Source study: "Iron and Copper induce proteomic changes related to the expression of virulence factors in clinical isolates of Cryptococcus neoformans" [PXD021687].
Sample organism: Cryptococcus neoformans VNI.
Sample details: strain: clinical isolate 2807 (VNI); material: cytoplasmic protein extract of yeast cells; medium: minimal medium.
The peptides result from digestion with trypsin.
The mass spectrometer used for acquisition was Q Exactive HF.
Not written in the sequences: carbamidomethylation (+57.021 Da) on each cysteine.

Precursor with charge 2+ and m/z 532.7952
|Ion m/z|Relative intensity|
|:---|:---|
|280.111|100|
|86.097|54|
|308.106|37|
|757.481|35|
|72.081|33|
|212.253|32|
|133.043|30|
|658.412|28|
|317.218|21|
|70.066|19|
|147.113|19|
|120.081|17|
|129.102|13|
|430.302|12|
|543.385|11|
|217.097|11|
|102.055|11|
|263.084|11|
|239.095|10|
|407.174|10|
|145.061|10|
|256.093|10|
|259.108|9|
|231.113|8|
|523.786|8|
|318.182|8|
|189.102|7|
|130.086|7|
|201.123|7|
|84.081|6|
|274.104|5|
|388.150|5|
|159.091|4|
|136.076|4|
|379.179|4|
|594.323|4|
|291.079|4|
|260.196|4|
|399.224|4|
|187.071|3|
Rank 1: CFVDIIGLK
Probability: 0.99
Theoretical neutral mass: 1063.5736 Da
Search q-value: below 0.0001
From protein: Uricase (CNAG_04307, J9VS03)
Location: 100-108
Precursor neutral mass: 1063.576 Da
Order not shown by the fragments: C1-F2
Peak assignments:
imm V 72.081
imm K-NH3 84.081
imm L/I 86.097
imm F 120.081
y1-H2O 129.102
y1-NH3 130.086
a1 133.043
y1 147.113
y2 260.196
a2 280.111
b2 308.106
y3 317.218
a3 379.179
int DIIG 399.224
b3 407.174
y4 430.302
prec-H2O++ 523.786
y5 543.385
y6 658.412
y7 757.481